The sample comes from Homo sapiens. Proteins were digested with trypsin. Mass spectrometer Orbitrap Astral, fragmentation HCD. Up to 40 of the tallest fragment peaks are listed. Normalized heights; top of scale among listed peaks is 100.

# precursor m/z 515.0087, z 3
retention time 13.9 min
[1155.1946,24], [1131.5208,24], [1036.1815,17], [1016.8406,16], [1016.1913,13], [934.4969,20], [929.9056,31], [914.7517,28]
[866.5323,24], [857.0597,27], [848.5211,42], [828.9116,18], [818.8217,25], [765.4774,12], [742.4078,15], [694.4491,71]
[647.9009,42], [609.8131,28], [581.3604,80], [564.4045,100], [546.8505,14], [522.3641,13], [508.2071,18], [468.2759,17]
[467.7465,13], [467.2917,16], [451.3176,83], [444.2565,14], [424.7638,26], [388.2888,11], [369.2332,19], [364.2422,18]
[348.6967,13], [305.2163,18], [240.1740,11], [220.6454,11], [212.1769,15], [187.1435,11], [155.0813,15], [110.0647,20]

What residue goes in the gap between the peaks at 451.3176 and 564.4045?
A residue mass of 113.0841, that of leucine or isoleucine (L/I), matches the observed gap of 113.0869.

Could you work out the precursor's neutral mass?
With 1.00728 as the proton mass, (m/z − 1.00728) × 3 = 1542.004 Da.

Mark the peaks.
intact tag at 305.2163; y1 at 451.3176; b1 at 468.2759; y2 at 564.4045; b2 at 581.3604; b3 at 694.4491; b4 at 765.4774; b5-H2O at 848.5211; b5 at 866.5323

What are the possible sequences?
[+304.2071]-YILATLLK[+304.2071] - secure, 99%

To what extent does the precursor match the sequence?
Error in ppm: 0.0 (calculated m/z 515.0087).